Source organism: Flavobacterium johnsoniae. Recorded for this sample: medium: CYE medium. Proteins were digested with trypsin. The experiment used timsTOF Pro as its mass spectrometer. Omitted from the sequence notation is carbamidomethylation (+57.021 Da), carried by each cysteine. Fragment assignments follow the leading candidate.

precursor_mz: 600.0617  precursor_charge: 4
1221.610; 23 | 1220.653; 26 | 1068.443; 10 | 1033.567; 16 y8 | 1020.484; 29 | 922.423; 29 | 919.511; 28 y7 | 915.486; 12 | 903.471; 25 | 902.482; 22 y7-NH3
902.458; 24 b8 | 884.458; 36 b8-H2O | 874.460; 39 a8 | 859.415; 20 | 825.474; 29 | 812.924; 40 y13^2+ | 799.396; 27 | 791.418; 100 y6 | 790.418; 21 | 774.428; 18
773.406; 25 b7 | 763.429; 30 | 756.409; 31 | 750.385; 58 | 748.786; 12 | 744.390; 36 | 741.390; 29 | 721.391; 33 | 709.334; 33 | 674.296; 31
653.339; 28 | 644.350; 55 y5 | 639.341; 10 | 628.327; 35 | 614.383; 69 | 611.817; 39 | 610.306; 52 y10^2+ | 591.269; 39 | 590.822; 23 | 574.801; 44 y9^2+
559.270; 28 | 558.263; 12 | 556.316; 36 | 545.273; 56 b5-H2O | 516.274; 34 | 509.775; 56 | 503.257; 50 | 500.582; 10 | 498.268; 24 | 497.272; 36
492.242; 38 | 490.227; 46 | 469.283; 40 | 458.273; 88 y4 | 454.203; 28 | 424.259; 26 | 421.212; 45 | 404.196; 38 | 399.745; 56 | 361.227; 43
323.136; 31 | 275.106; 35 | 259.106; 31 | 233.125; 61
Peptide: EKAAYPLEYIADNKFWPSVR
P(correct): 90%
Mods: none
Mass error: +0.5 ppm
Explained intensity: 28%
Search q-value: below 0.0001
Protein match: Glycine dehydrogenase (decarboxylating) (gcvP, A5FMT0)
Protein positions: 906-925
Protein's organism: Flavobacterium johnsoniae
Observed mass: 2396.218 Da